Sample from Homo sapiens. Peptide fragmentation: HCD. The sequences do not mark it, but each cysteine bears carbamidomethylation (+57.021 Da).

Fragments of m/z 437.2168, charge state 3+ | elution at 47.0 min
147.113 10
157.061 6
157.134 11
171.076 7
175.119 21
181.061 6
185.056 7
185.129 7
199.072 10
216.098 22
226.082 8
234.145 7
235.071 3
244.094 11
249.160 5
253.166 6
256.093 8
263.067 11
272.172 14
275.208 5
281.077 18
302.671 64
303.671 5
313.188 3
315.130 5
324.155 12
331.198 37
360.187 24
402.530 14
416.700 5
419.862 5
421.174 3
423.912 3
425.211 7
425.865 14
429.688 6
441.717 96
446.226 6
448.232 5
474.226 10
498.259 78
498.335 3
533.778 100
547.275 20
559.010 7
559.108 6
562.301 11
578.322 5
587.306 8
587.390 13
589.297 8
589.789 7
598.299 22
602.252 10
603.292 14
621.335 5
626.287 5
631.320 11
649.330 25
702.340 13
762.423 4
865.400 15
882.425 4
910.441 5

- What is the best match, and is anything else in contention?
  NEAIYDICRR
Estimated confidence: 99%

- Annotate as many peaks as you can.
  157.13	int AI-CO
175.12	y(1)
185.13	int AI
216.10	a(2)
226.08	b(2)-H2O
244.09	b(2)
302.67	y(4)(2+)
315.13	b(3)
360.19	y(5)(2+)
441.72	y(6)(2+)
474.23	y(3)-NH3
498.26	y(7)(2+)
533.78	y(8)(2+)
587.31	y(4)-NH3
589.30	y(9)-H2O(2+)
589.79	y(9)-NH3(2+)
598.30	y(9)(2+)
702.34	y(5)-NH3
865.40	y(6)-NH3
882.43	y(6)

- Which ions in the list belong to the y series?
  y1, y4, y5, y6, y7, y8 and y9.

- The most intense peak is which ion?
  The signal at m/z 533.778 corresponds to y(8)(2+), namely the last 8 residues (AIYDICRR), charge 2+.